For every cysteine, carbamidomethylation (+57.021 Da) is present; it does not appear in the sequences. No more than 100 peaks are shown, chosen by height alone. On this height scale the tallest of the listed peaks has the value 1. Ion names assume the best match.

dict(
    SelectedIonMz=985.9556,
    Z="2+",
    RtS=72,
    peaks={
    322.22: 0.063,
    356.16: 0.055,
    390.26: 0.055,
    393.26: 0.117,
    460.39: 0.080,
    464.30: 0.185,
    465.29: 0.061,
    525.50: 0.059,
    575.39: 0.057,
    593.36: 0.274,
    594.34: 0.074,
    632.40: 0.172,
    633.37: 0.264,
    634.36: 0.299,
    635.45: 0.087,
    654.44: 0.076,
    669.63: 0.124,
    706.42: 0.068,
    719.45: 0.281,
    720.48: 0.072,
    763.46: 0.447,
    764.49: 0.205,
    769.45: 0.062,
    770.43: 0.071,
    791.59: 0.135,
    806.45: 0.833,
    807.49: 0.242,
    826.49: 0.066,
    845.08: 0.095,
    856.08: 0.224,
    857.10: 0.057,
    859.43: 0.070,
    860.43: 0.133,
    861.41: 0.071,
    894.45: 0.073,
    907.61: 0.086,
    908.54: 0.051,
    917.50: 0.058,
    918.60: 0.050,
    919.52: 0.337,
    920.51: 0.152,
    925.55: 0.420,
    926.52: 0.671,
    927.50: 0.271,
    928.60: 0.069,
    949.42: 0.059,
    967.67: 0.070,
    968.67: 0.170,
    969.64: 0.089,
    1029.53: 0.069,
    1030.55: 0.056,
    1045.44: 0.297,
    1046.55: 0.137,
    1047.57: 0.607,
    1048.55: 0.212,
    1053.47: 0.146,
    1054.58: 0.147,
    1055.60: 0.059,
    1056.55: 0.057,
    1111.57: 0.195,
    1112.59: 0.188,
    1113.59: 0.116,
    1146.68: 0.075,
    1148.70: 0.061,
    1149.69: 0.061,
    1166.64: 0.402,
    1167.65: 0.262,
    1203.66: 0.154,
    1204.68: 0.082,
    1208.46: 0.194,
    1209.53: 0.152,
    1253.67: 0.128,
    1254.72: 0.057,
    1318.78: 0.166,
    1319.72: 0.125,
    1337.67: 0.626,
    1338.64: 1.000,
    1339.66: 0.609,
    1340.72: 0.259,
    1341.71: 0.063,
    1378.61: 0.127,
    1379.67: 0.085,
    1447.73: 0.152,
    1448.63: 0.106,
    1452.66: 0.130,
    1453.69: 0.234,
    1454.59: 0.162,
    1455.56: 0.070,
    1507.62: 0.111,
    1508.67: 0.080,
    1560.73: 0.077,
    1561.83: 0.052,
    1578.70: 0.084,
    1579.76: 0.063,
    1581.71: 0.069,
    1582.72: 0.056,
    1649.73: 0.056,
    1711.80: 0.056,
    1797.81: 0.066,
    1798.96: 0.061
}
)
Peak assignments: 322.22 -> y2 | 393.26 -> y3 | 464.30 -> y4 | 593.36 -> y5 | 706.42 -> y6 | 763.46 -> y7 | 926.52 -> y8 | 1054.58 -> y9 | 1111.57 -> y10 | 1337.67 -> y12 | 669.63 -> y12²⁺ | 1452.66 -> y13 | 1581.71 -> y14 | 791.59 -> y14²⁺ | 856.08 -> y15²⁺ | 390.26 -> b3 | 634.36 -> b5 | 860.43 -> b7 | 917.50 -> b8 | 1045.44 -> b9 | 1208.46 -> b10 | 1378.61 -> b12 | 1507.62 -> b13 | 1578.70 -> b14 | 1649.73 -> b15 | 575.39 -> y5-H2O | 1560.73 -> b14-H2O | 465.29 -> y4 iso1 | 594.34 -> y5 iso1 | 635.45 -> b5 iso1 | 764.49 -> y7 iso1 | 861.41 -> b7 iso1 | 927.50 -> y8 iso1 | 1046.55 -> b9 iso1 | 1055.60 -> y9 iso1 | 1209.53 -> b10 iso1 | 1379.67 -> b12 iso1 | 1508.67 -> b13 iso1 | 1579.76 -> b14 iso1 | 1582.72 -> y14 iso1
Ranked matches:
1. FIEQ[+0.9840]DPEGQYGLEAAFR | fair, 80%
2. FIEQDPEGQ[+0.9840]YGLEAAFR | speculative, 10%
Precursor neutral mass: 1969.897 Da

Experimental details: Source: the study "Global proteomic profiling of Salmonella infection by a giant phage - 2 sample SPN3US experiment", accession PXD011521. Cells pelleted and boiled in SDS buffer; SDS-PAGE with six gel slices per lane; TCEP reduction, iodoacetamide alkylation, trypsin digestion; label-free HPLC-ESI-MS/MS on an LTQ Orbitrap Velos Pro. Digestion was done with trypsin. Instrument for these spectra: LTQ Orbitrap Velos. Fragment tolerance: 0.5 m/z.